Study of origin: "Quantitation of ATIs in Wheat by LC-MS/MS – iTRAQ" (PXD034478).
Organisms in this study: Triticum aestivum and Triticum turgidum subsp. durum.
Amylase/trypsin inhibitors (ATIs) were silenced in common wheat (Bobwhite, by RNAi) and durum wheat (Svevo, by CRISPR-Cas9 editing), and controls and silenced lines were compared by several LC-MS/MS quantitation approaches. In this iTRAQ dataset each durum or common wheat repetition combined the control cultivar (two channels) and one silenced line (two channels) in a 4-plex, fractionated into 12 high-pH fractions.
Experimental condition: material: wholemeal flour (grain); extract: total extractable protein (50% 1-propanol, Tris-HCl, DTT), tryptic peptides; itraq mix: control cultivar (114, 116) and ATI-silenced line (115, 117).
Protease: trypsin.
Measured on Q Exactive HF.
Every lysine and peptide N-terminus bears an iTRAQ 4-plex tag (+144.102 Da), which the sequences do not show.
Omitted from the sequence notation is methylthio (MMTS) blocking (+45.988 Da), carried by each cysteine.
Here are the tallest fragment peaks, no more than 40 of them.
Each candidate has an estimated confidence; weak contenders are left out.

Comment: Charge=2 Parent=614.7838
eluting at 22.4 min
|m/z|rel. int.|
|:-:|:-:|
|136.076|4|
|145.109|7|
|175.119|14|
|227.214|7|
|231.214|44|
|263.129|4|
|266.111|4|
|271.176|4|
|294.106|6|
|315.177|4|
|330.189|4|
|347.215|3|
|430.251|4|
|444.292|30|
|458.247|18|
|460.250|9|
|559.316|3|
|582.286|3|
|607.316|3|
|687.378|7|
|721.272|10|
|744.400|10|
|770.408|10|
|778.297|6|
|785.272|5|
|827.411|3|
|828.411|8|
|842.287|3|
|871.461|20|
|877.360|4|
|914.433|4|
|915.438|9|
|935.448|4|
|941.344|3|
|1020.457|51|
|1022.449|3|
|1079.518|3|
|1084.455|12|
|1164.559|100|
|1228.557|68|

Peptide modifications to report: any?
Reportable modification: yes; oxidation on M3.

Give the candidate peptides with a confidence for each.
CTM(+15.99)QDGVLR
Probability correct: 99%

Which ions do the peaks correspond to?
145.11,tag ion
175.12,y1
266.11,a1
271.18,y2-NH3
294.11,b1
444.29,y4
559.32,y5
687.38,y6
721.27,b5-CH4SO
770.41,y7-CH4SO
778.30,b6-CH4SO
785.27,b5
842.29,b6
871.46,y8-CH4SO
877.36,b7-CH4SO
935.45,y8
1228.56,prec

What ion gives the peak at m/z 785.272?
The signal at m/z 785.272 is annotated b5: the first 5 residues (CTMQD), charge 1+.

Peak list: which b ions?
b1, b5 and b6.

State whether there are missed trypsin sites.
No.